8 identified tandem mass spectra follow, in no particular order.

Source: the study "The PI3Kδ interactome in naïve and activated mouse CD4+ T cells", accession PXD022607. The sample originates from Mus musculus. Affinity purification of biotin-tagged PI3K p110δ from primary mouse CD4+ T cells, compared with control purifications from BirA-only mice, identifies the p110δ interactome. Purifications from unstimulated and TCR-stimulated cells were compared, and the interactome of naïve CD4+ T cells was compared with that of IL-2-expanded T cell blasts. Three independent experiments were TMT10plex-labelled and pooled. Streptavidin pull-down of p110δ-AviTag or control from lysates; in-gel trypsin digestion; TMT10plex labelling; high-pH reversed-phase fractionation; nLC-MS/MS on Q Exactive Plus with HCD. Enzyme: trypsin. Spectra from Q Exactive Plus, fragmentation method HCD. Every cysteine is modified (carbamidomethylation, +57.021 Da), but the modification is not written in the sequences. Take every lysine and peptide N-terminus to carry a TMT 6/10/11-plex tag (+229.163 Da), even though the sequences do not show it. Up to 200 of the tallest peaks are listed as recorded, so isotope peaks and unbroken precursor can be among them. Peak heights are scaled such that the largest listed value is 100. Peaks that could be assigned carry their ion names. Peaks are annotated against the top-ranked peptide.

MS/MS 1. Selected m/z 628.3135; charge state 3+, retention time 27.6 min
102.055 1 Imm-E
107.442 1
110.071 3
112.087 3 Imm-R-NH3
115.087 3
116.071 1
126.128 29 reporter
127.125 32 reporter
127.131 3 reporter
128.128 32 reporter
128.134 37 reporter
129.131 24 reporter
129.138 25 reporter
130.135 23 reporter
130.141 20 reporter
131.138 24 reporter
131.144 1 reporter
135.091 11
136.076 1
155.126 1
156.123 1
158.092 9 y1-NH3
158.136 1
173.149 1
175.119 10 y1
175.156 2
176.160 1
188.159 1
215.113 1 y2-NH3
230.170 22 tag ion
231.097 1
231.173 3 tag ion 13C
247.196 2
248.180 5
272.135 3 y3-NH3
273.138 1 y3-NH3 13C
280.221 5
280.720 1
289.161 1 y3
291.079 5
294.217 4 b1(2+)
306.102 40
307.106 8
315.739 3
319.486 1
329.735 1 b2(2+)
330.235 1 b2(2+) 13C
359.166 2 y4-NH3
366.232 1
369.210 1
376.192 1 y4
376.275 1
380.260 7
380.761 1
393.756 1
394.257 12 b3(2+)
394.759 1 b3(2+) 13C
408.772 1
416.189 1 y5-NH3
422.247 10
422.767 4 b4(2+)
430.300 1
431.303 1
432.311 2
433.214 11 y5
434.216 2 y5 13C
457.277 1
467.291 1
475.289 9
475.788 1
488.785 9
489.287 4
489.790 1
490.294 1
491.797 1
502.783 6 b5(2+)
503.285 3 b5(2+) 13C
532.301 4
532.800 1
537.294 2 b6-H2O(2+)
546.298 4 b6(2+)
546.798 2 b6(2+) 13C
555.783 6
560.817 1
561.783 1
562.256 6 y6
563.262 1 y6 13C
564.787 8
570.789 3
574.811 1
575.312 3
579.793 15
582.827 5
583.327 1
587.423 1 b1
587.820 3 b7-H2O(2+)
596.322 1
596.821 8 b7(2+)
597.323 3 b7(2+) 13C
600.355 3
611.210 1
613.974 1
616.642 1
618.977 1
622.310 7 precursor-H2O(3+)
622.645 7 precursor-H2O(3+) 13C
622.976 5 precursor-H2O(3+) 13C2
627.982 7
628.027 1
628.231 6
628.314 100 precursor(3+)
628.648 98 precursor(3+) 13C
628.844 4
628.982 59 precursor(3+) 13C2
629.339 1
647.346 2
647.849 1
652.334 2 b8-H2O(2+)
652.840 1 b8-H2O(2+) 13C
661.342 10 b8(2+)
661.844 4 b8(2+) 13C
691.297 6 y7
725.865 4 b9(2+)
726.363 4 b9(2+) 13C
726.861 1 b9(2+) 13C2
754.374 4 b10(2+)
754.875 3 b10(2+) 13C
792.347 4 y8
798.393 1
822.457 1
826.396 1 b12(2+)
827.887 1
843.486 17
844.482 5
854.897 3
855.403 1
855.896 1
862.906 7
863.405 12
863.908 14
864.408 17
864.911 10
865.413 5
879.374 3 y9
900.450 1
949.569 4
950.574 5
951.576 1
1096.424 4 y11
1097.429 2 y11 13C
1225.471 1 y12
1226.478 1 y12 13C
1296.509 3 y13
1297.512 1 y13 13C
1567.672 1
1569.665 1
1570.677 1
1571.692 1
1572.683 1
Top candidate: KAEGCSTEEGSGGR
Assignment confidence: high
Could also be: none
Taxon: Mus musculus

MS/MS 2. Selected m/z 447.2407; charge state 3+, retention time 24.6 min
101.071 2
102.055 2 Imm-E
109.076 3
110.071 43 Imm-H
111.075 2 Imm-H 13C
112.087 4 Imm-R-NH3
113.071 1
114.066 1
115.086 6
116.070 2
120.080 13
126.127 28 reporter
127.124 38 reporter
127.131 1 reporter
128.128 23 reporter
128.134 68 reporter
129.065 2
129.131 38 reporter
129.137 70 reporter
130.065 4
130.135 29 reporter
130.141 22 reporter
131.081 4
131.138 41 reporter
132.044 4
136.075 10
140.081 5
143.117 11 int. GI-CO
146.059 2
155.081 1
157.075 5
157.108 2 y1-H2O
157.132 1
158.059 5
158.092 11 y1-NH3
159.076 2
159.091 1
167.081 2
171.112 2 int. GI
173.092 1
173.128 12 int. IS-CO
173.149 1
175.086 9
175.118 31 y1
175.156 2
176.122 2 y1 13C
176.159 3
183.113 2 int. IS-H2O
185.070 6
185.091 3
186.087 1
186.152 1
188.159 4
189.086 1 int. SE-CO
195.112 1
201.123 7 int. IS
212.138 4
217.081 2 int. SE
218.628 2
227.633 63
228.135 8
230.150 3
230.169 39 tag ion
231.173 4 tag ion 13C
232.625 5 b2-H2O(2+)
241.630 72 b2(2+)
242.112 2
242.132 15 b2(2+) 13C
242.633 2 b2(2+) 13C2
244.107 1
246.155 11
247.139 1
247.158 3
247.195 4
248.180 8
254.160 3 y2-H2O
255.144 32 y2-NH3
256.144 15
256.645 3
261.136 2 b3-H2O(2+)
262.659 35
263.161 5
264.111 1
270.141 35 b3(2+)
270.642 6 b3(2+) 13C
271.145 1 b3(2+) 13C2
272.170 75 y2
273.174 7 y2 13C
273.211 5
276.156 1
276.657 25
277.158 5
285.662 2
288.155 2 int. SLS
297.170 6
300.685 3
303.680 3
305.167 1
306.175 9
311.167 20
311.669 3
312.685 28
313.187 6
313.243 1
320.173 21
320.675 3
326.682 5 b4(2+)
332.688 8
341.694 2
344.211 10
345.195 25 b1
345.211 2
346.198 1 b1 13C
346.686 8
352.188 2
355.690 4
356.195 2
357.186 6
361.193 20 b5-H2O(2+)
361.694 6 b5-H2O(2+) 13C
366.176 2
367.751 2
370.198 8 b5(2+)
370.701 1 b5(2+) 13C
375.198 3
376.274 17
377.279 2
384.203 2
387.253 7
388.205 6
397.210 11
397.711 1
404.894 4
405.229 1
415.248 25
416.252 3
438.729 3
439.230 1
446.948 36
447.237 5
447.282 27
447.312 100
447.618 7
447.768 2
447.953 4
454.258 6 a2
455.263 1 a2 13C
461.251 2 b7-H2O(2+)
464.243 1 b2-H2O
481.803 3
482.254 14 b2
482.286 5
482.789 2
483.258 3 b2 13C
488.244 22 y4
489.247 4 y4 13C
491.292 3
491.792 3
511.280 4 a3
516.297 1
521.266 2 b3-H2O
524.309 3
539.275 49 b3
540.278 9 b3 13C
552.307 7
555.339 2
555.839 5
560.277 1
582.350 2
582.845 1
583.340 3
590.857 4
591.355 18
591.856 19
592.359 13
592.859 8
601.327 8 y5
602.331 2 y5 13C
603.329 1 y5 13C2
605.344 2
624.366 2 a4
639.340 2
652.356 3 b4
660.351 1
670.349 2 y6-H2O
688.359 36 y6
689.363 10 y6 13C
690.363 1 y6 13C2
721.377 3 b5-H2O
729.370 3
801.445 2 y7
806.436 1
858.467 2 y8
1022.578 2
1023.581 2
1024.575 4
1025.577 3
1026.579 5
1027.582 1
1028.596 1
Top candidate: DHGISLSEPR
Assignment confidence: high
Could also be: none
Taxon: Mus musculus

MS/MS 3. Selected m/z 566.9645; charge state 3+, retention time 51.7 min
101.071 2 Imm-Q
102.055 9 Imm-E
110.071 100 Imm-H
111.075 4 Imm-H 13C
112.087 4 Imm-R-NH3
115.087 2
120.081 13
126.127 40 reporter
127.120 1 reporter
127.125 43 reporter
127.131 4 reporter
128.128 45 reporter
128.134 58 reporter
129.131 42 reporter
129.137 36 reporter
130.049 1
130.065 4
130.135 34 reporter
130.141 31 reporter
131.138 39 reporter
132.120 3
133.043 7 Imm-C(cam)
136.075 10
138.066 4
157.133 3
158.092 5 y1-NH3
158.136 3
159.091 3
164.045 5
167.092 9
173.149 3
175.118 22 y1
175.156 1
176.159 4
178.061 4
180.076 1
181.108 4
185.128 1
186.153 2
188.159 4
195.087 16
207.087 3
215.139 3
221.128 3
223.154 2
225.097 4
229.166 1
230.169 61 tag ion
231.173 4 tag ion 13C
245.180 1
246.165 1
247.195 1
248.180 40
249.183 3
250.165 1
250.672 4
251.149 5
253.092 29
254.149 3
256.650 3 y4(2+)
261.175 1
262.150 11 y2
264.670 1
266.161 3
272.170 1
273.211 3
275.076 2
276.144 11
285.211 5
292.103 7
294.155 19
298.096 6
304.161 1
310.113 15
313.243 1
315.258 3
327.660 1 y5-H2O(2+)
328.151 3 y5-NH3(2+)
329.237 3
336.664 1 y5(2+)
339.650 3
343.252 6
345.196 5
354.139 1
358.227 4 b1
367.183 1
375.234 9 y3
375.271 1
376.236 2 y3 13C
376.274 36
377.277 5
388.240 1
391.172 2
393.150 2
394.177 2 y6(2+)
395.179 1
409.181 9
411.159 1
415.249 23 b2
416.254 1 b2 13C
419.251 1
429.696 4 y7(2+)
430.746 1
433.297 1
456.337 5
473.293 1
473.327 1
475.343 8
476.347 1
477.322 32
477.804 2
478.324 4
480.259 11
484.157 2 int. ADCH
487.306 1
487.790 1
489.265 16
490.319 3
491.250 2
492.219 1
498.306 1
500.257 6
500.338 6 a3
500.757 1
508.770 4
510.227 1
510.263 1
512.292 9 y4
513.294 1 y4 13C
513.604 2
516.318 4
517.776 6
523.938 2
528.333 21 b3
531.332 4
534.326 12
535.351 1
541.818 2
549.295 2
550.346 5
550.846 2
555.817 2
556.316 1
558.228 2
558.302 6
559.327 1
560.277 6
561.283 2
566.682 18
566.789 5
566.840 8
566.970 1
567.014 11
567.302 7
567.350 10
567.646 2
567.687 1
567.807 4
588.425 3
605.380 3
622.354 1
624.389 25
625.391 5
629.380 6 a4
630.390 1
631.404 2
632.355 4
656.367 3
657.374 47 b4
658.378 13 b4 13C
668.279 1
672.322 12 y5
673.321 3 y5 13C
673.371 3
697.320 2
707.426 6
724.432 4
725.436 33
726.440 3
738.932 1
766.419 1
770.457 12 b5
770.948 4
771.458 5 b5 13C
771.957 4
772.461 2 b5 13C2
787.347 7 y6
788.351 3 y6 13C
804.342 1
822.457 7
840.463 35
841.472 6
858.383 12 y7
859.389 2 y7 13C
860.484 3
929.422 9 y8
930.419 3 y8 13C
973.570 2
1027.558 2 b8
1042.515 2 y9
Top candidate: QGLELAADCHLSR
Assignment confidence: high
Could also be: none
Taxon: Mus musculus

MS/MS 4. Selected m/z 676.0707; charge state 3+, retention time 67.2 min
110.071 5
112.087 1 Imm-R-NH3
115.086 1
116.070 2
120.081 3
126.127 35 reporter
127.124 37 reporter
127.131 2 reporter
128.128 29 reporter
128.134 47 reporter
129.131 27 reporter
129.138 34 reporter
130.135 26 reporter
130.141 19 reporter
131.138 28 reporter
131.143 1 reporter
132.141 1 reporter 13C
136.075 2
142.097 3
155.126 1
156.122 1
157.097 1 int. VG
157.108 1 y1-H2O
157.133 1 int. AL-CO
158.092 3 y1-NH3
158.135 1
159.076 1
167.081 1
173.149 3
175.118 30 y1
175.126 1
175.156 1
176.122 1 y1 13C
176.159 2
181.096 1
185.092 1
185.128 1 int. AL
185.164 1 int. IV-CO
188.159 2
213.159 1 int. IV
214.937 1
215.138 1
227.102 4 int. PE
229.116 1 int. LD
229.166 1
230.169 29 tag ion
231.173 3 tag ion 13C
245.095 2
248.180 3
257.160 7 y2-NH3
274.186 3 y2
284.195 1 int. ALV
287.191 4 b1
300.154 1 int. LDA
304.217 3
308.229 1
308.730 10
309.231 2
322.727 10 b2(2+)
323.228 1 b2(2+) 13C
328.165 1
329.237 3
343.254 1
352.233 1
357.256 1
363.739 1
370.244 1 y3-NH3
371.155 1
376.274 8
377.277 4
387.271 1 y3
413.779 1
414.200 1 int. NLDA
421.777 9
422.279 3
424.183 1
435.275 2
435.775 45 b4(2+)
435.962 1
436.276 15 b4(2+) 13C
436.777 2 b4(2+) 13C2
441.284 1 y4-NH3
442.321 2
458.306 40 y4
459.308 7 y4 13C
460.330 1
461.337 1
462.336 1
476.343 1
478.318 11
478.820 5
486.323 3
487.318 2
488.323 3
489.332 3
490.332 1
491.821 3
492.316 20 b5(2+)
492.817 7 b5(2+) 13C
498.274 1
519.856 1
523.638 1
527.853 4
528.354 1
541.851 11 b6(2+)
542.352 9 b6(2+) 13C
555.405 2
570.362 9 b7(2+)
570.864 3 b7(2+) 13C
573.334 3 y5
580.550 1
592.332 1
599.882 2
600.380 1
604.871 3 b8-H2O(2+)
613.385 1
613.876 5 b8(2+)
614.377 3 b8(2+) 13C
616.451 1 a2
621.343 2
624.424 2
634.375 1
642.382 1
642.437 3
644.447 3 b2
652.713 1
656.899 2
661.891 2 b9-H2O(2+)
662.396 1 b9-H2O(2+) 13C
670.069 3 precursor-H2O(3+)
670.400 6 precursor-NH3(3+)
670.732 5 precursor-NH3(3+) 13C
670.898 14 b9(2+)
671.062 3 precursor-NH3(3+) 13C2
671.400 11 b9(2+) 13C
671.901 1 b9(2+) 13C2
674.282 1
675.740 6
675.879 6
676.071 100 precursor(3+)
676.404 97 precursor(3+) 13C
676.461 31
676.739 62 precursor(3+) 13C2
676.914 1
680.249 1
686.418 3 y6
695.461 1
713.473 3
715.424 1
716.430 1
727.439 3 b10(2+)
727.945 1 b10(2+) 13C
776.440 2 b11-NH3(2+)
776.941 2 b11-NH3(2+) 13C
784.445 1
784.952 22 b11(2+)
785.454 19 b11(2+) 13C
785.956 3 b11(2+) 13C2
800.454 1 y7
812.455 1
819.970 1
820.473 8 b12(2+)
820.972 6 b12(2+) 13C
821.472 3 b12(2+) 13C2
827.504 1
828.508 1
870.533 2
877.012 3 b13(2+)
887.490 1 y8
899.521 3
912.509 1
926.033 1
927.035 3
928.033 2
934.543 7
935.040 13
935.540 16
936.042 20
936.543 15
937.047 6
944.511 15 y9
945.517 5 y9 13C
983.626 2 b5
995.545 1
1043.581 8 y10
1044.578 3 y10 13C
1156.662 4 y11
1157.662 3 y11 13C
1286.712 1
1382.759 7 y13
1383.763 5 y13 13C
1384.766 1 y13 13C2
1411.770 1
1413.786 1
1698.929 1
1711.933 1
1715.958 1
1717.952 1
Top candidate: GKPEIVGSNLDALVR
Assignment confidence: high
Could also be: none
Taxon: Mus musculus

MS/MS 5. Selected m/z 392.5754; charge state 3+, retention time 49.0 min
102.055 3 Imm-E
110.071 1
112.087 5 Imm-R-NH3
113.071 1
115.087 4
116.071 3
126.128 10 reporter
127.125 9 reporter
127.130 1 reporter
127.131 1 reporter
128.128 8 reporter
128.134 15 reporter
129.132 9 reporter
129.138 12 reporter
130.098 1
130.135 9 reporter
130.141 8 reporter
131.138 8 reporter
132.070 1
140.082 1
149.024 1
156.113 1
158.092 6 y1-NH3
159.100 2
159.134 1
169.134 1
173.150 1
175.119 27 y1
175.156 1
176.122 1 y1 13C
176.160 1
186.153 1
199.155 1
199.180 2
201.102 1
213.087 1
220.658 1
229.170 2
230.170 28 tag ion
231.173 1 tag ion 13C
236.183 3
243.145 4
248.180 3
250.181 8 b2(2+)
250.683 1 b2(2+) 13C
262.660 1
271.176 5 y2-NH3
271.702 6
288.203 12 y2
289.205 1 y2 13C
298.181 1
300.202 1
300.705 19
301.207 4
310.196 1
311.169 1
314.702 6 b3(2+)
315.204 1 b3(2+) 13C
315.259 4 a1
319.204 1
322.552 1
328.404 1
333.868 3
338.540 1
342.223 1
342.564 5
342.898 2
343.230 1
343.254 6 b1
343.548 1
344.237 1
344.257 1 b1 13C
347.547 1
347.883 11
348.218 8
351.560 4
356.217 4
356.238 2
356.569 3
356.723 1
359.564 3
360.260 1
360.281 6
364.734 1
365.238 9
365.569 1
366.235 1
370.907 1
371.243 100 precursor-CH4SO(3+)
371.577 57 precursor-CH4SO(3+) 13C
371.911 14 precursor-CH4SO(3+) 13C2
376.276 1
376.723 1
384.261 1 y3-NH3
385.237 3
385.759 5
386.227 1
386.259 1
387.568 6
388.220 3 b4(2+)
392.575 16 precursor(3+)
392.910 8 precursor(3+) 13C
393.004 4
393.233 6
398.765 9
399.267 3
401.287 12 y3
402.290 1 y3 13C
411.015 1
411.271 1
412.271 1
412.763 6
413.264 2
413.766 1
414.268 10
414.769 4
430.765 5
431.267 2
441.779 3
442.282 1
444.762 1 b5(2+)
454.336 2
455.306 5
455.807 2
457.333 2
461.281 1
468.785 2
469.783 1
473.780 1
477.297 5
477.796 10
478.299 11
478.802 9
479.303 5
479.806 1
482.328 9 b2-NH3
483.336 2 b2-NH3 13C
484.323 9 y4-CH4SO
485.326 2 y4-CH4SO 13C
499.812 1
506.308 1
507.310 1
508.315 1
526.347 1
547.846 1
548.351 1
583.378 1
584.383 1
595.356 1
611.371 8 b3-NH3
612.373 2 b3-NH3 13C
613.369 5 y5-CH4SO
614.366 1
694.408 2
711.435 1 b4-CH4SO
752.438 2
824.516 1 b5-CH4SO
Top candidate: LREM(ox)LIR
Assignment confidence: high
Could also be: none

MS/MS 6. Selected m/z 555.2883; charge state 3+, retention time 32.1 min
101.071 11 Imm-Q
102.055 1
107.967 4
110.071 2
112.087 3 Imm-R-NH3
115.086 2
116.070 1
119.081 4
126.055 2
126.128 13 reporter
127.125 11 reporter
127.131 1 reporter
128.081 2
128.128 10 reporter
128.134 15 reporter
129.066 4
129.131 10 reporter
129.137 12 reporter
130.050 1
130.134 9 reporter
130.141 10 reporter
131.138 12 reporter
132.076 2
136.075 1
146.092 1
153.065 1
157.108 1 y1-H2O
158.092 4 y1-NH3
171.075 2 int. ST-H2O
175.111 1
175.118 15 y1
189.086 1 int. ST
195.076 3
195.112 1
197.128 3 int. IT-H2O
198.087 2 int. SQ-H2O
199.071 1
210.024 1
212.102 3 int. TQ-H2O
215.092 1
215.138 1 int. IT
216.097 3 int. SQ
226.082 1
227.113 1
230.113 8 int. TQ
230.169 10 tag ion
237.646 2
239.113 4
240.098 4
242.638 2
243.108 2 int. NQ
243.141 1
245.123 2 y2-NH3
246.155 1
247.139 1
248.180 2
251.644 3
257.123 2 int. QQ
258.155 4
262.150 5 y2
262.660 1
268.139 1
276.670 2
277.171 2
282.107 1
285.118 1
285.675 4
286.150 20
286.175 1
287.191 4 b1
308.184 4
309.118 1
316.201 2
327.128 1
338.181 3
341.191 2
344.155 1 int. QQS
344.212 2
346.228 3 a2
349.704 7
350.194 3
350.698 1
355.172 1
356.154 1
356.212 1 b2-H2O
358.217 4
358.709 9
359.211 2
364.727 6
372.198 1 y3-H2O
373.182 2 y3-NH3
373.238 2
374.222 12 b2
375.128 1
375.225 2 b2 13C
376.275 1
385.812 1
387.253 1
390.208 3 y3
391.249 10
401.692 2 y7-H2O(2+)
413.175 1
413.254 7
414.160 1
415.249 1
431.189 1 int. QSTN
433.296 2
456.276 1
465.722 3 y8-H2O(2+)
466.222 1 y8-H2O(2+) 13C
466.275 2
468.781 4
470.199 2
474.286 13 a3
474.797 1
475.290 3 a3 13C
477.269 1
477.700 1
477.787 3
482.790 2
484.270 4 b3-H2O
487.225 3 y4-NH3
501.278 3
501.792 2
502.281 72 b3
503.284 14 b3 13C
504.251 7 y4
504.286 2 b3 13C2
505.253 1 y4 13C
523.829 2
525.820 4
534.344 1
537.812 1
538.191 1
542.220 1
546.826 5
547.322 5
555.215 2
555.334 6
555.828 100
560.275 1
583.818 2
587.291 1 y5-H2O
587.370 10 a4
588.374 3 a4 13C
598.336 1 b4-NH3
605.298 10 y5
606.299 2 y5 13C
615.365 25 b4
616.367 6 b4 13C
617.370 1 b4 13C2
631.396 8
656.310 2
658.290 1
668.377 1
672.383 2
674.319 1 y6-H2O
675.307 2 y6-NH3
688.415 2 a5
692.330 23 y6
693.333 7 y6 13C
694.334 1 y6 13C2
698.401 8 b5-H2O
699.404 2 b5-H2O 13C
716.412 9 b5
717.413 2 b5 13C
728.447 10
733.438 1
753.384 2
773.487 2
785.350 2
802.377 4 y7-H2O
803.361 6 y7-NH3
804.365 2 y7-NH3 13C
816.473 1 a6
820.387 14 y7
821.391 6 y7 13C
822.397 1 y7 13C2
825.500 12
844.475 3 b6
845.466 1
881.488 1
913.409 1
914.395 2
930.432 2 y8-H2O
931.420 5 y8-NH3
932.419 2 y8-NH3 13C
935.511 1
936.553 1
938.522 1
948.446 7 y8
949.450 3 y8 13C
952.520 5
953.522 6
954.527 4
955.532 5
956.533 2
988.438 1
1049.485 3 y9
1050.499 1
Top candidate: GSQITQQSTNQSR
Assignment confidence: high
Could also be: none
Taxon: Mus musculus

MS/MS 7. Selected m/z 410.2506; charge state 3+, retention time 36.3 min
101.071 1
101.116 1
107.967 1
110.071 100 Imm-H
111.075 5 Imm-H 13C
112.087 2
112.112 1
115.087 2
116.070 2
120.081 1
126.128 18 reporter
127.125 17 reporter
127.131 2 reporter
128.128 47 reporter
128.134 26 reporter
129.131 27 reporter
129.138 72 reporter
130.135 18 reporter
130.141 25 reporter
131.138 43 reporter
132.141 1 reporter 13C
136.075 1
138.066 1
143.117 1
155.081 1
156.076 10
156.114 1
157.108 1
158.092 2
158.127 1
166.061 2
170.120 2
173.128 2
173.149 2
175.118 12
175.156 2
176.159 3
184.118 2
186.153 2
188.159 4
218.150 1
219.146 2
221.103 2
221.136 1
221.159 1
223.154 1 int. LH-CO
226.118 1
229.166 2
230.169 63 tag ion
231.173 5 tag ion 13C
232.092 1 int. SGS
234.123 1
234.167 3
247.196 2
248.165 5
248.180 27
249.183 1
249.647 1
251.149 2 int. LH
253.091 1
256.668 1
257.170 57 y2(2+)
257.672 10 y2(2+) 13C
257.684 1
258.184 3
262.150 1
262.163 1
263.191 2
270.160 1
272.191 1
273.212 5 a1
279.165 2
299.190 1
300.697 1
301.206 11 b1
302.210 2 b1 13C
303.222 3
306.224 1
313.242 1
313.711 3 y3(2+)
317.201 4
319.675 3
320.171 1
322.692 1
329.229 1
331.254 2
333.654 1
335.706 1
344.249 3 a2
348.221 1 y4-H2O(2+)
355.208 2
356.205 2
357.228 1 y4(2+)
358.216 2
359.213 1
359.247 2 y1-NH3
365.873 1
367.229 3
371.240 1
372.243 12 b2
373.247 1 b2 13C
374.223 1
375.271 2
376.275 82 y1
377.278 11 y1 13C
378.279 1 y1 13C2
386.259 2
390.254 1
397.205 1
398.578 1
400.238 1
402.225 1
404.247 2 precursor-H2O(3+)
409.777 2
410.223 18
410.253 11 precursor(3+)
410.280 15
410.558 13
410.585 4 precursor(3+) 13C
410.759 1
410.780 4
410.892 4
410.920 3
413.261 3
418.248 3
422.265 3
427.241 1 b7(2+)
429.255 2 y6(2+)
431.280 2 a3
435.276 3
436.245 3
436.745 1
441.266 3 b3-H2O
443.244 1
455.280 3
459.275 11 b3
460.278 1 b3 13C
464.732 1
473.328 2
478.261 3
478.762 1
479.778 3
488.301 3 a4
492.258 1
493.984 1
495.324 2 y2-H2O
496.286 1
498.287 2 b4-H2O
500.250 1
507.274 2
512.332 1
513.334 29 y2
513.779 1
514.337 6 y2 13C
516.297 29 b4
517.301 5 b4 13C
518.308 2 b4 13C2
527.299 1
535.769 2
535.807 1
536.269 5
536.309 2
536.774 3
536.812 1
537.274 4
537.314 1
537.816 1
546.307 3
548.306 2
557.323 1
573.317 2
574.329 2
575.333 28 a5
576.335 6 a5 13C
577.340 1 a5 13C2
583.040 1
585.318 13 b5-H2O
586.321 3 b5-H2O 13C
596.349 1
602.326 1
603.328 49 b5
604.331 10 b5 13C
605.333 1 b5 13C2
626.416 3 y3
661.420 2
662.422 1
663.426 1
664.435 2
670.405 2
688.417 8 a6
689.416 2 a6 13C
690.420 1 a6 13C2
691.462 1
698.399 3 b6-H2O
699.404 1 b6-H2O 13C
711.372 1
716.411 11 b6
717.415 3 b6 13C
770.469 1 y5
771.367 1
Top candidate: AASGSLHK
Assignment confidence: high
Could also be: none
Taxon: Mus musculus

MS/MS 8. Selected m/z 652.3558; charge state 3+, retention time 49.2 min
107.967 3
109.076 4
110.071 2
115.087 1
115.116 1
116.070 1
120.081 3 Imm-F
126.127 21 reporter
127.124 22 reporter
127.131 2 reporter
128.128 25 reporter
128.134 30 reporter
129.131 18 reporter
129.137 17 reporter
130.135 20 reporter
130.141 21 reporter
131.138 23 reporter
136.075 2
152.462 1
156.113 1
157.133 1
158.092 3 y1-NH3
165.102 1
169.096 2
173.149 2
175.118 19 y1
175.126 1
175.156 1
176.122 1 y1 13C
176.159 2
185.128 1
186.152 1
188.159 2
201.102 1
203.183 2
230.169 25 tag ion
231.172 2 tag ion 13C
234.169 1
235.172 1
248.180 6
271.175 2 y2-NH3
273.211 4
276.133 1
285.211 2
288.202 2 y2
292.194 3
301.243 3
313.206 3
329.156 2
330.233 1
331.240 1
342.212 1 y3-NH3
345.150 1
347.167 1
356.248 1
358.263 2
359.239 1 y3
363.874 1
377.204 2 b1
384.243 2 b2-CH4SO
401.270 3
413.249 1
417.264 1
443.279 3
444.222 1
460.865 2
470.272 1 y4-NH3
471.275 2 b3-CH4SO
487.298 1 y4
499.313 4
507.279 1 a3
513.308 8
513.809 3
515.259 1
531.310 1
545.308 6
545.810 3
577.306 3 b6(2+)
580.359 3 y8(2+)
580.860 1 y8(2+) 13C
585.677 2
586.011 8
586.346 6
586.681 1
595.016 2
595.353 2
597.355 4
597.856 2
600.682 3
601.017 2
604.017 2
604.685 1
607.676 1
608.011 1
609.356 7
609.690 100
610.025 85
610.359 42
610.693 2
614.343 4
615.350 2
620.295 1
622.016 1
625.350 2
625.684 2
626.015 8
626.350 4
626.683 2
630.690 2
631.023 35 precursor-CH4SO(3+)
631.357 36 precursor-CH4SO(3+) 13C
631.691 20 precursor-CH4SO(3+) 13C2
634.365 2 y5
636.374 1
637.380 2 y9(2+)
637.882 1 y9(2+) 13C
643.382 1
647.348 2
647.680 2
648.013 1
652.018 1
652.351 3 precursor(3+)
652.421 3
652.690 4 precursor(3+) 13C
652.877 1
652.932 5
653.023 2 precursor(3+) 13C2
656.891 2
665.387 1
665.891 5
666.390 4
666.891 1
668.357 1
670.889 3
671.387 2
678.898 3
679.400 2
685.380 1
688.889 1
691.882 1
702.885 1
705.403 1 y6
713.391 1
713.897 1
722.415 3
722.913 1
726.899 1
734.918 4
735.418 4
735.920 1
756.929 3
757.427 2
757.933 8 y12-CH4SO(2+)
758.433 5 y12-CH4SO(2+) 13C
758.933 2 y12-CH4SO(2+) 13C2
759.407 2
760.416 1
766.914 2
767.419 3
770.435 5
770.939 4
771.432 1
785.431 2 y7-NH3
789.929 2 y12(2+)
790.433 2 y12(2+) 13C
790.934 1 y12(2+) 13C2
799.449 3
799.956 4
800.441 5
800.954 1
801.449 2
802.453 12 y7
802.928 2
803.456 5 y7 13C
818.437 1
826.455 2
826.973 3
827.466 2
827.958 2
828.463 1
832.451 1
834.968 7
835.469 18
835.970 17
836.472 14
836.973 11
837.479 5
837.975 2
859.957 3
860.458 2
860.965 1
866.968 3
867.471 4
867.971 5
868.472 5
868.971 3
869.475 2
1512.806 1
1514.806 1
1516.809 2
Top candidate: M(ox)ASM(ox)NKPAFQAIR
Assignment confidence: fairly high
Could also be: none
Taxon: Mus musculus